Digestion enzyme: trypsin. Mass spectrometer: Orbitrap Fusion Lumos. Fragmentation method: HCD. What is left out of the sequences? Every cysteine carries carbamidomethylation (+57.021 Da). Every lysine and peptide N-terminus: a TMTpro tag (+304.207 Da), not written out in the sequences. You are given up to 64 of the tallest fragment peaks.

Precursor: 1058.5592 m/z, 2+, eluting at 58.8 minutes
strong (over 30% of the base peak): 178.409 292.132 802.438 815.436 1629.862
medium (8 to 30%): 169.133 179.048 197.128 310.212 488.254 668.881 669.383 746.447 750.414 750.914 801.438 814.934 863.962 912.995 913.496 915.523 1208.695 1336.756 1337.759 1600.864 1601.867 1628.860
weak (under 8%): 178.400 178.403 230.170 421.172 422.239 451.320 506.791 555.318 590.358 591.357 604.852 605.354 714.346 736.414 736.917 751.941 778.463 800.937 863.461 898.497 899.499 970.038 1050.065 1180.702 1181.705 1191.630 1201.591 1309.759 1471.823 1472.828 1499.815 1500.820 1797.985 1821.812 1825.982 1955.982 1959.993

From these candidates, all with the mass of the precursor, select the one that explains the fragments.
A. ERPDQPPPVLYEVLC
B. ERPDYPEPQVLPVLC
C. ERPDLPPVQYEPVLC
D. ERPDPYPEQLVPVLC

C.

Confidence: 0.98
Interpreted peaks:
b4	802.44
y2	292.13
b11 2+	814.93
b9 2+ isotope	669.38
y4	488.25
b9 2+	668.88
y1	179.05
b11	1628.86
b10 2+ isotope	750.91
b5	915.52
b9 isotope	1337.76
a11	1600.86
PVL internal	310.21
b10 2+	750.41
b13 2+	913.00
b9	1336.76
b8	1208.70
b10 isotope	1500.82
a10 isotope	1472.83
PPVQYE internal	714.35
b12 2+	863.46
b8 2+ isotope	605.35
b8 2+	604.85
a8 isotope	1181.71
a8	1180.70
y10	1201.59
a10	1471.82
b10	1499.82
b7 2+	555.32
PPVQ internal	422.24
b5-NH3	898.50
b2	590.36
QYE internal	421.17